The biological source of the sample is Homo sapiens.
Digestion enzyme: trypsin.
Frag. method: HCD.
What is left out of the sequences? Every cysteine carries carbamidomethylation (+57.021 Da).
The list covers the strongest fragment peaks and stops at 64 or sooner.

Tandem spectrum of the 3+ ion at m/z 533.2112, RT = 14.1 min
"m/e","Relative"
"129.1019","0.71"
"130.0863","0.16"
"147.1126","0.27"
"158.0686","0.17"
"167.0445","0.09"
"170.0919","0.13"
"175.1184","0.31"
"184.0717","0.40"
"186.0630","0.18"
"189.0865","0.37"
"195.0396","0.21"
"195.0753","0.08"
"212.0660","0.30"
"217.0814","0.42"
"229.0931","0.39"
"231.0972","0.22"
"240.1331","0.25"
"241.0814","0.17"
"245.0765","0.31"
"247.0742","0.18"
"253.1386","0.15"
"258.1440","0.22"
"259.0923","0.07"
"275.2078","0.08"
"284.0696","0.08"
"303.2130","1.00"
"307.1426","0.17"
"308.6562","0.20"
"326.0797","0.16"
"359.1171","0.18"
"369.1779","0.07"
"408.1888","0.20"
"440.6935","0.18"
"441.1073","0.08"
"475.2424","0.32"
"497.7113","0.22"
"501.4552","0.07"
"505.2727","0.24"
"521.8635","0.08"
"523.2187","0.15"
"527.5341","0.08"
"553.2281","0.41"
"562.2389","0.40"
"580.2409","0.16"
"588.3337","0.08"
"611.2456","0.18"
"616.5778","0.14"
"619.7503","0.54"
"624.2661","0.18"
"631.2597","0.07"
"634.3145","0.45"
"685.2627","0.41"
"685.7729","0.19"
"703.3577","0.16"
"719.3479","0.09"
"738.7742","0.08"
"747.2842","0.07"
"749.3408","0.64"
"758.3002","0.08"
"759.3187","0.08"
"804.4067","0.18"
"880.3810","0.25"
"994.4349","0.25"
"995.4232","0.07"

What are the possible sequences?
{"NNMDENMDESDKR": "99%"}

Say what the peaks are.
175.1184  y1
189.0865  internal-ES-CO
212.0660  b2-NH3
217.0814  internal-ES
229.0931  b2
245.0765  internal-DE
247.0742  internal-MD
253.1386  y4^2
303.2130  y2
308.6562  y5-H2O^2
359.1171  internal-DEN
440.6935  y7^2
497.7113  y8^2
505.2727  y4
527.5341  parent-NH3^3
553.2281  y9-H2O^2
562.2389  y9^2
619.7503  y10^2
634.3145  y5
685.2627  y11^2
749.3408  y6
880.3810  y7
994.4349  y8

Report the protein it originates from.
Nucleosome-remodeling factor subunit BPTF (BPTF, Q12830), residues 1066 to 1078.

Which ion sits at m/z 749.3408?
Ion: y6. m/z: 749.3408. Corresponds to the last 6 residues (DESDKR), charge 1+.